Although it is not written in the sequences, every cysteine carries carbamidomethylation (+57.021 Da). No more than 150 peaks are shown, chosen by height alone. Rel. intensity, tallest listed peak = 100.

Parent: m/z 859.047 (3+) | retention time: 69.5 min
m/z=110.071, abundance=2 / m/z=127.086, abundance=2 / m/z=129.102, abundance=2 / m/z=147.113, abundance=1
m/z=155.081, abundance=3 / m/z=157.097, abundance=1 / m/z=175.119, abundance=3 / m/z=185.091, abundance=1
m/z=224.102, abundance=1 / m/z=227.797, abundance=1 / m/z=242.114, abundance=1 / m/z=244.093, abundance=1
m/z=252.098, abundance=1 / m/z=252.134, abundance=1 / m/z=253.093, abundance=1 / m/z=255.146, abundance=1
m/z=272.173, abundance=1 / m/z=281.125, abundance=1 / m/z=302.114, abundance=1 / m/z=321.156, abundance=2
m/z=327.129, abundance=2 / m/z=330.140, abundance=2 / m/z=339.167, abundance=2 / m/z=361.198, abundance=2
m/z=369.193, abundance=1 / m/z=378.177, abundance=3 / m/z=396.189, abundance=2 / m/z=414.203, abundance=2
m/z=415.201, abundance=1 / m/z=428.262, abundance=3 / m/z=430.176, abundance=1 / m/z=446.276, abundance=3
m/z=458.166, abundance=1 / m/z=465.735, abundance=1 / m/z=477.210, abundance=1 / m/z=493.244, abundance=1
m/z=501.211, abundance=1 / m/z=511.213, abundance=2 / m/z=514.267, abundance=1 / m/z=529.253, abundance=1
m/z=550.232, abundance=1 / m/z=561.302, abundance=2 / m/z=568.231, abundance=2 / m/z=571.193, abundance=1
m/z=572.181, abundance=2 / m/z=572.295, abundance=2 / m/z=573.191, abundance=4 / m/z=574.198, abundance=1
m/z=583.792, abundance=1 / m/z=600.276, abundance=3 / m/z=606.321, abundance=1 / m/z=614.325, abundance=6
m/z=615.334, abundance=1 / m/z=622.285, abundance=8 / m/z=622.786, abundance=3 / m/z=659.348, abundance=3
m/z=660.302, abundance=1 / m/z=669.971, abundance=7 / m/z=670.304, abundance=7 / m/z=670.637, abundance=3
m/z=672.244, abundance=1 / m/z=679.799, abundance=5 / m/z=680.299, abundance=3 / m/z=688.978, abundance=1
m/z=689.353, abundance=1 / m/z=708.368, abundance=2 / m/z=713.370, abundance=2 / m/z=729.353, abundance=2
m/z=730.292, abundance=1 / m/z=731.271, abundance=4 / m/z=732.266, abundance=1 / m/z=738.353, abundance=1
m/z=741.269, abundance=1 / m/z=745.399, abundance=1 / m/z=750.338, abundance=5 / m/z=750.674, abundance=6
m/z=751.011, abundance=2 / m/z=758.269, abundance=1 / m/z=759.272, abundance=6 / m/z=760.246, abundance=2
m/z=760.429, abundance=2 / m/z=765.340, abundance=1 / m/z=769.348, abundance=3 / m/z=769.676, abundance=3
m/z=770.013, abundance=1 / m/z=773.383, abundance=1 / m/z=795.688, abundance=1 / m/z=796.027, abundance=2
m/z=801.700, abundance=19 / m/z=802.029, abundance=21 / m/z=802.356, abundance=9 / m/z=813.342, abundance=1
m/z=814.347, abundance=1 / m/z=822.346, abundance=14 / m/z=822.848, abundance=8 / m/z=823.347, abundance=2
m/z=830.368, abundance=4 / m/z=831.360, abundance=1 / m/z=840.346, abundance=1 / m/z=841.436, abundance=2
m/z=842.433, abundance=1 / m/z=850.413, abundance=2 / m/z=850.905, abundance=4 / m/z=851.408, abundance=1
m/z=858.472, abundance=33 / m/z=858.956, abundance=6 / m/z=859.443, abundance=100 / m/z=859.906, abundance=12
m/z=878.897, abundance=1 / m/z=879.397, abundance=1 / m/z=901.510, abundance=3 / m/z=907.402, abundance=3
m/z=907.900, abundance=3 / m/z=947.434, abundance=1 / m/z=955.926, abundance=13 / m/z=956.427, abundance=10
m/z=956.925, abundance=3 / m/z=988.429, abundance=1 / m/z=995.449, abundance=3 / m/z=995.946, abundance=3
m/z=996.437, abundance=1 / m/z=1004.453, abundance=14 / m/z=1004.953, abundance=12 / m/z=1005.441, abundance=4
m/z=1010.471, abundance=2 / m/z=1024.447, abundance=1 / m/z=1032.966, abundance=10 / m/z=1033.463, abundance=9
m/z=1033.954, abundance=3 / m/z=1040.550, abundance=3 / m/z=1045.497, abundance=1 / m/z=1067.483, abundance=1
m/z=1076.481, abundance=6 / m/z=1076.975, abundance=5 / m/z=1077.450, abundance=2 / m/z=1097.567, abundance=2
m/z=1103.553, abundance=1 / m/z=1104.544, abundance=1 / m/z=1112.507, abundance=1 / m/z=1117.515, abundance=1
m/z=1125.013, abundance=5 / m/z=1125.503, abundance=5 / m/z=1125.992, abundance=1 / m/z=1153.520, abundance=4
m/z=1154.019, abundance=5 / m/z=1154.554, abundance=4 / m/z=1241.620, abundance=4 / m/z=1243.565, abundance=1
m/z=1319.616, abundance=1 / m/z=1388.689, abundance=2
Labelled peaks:
y1: 175.119
a3: 242.114
b3-H2O: 252.098
internal PGP: 252.134
y2-NH3: 255.146
y2: 272.173
b4: 327.129
internal PGPS: 339.167
internal PGPSG: 396.189
y4: 428.262
internal PGPSGP: 493.244
b6: 511.213
y10^2: 529.253
b7-H2O: 550.232
b7: 568.231
y6: 614.325
y6+i: 615.334
y12^2: 622.285
y12^2+i: 622.786
y13^2: 679.799
y13^2+i: 680.299
y7: 729.353
y24^3: 769.348
y24^3+i: 769.676
y24^3+2i: 770.013
y25^3: 801.700
y25^3+i: 802.029
y16-H2O^2: 813.342
y16^2: 822.346
y16^2+i: 822.848
y16^2+2i: 823.347
y17^2: 878.897
y17^2+i: 879.397
y18^2: 907.402
y18^2+i: 907.900
y19^2: 955.926
y19^2+i: 956.427
y19^2+2i: 956.925
y20-H2O^2: 995.449
y20-H2O^2+i: 995.946
y20^2: 1004.453
y20^2+i: 1004.953
y21-NH3^2: 1024.447
y21^2: 1032.966
y21^2+i: 1033.463
b12: 1045.497
y22-H2O^2: 1067.483
y22^2: 1076.481
y22^2+i: 1076.975
y23^2: 1125.013
y24^2: 1153.520
y24^2+i: 1154.019
y12: 1243.565
Best match: GDPGPSGPPGIP[+15.9949]GDDGERGDDGEVGPR
Chance of being right: 70%
Runners-up: anything else (30%)

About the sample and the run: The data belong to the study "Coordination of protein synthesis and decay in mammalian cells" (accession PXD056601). The sample originates from Mus musculus. The enzyme used for digestion was trypsin. Mass spectrometer: Orbitrap Exploris 480. Fragmentation method: HCD.